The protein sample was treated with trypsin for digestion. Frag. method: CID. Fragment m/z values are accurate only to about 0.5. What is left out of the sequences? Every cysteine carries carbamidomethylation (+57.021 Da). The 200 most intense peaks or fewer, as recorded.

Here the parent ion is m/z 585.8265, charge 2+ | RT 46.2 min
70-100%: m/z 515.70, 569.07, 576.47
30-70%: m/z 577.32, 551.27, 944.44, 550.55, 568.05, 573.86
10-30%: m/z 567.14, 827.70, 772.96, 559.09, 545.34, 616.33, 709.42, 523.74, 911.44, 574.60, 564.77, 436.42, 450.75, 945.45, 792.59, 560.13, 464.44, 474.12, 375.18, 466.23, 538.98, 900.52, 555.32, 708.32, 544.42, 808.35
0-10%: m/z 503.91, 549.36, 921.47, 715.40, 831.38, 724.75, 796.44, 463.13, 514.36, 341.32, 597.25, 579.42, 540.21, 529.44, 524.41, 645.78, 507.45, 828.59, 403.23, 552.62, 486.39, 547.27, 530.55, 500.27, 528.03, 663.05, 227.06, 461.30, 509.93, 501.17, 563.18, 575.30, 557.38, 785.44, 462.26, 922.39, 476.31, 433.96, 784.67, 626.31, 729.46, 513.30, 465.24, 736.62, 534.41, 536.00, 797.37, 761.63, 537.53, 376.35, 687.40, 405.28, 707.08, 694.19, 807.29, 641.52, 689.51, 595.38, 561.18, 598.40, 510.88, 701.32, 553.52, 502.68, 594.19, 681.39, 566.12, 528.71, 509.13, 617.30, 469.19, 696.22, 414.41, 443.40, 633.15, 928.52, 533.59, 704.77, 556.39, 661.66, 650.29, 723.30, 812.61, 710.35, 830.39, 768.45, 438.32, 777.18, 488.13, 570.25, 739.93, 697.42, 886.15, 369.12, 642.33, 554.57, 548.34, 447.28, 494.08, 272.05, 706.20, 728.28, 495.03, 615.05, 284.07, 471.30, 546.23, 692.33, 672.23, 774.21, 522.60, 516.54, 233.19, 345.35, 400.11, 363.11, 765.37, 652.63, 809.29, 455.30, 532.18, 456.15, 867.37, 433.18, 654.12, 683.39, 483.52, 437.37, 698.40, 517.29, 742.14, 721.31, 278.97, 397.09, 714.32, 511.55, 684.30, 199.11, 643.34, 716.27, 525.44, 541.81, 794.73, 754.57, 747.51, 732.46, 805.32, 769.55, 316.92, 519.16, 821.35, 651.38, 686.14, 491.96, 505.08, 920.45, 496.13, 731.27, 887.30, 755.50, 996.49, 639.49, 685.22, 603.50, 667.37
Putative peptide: LLGGDVAAVAER (99%)
Modifications: none | Molecular formula: C50H87N15O17 | Theoretical neutral mass: 1169.6404 Da | Explained intensity: 16% | Bond coverage: 9 of 11 | Order not fixed by the main ion series: A10-E11
Ion assignments:
375.18 y3 +AER
474.12 y4 +V
545.34 y5 +A
616.33 y6 +A
715.40 y7 +V
944.44 y10 +GGD
529.44 y11 2+ +L
341.32 b4
555.32 b6 +DV
626.31 b7 +A
796.44 b9 +AV
996.49 b11 +AE
576.47 precursor-H2O 2+
546.23 y5 iso1
556.39 b6 iso1
617.30 y6 iso1
716.27 y7 iso1
797.37 b9 iso1
945.45 y10 iso1